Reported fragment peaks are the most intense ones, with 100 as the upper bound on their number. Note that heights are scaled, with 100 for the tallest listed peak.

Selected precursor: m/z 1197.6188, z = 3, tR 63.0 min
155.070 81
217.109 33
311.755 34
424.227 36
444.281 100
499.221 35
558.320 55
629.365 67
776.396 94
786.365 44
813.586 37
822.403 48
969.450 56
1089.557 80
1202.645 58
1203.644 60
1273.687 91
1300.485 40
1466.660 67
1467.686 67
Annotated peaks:
ion	m/z
y4	444.281
y5	558.320
y6	629.365
y7	776.396
y10	1089.557
y11	1202.645
y12	1273.687
b7	822.403
b8	969.450
b13	1466.660
y11 M+1	1203.644
Top hit: ELLSSYEFPGDDIPIISGSALLALEALM(ox)ANPSIK
Confidence in the match: fairly high
Theoretical neutral mass: 3589.8477 Da
Error: -3.7 ppm
Share of listed intensity explained: 66%
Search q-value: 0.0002
Neutral mass: 3589.835 Da
Order not fixed by the main ion series: E1-E7, P9-I13, P14-L22, E25-L27, P31-K34

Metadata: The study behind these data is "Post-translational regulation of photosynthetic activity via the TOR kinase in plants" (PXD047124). Organism: Nicotiana benthamiana. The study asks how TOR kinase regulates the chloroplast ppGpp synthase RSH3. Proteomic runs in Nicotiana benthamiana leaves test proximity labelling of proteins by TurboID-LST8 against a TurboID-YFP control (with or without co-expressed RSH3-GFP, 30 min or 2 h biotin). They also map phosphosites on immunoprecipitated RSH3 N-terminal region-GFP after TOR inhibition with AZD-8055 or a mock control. The sample: material: leaf; treatment: biotin labelling; extract: streptavidin enrichment of biotinylated proteins. For digestion, trypsin was used. Fragmentation was carried out by HCD, with Q Exactive as the instrument.